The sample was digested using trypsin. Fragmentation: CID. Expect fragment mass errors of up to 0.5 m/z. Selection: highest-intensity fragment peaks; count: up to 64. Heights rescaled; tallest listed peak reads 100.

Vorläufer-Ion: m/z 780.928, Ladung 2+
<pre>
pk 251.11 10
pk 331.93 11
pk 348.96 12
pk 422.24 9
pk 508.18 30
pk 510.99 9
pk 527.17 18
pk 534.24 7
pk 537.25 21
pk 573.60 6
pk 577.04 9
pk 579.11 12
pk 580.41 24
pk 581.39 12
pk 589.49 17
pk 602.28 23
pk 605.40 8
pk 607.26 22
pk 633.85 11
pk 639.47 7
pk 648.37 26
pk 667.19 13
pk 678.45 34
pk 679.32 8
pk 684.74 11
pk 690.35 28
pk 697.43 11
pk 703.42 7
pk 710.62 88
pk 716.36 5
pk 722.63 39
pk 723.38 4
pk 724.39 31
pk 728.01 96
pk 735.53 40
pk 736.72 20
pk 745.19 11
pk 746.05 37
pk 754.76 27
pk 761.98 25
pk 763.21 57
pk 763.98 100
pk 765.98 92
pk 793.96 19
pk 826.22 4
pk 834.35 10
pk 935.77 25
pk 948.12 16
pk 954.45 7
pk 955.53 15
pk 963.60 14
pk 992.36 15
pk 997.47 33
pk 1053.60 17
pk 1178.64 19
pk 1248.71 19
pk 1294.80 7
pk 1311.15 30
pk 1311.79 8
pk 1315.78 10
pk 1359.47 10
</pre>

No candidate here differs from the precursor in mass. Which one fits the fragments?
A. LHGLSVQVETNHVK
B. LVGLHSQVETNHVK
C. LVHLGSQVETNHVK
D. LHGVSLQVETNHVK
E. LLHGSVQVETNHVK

Candidate A, LHGLSVQVETNHVK. b and y ions that find a matching peak: 15 for A, 10 for B, 10 for C, 13 for D and 13 for E.

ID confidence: 0.99
Peak annotations: b7 at 735.53 | y13^2+ at 724.39 | b5 at 508.18 | y5-H2O at 580.41 | b6 at 607.26 | b7 iso1 at 736.72 | b11 at 1178.64 | y9 at 1053.60 | b6-H2O at 589.49 | b9 at 963.60 | y5-H2O iso1 at 581.39 | b8 at 834.35 | b12 at 1315.78 | b2 at 251.11 | y8 at 954.45 | y7 at 826.22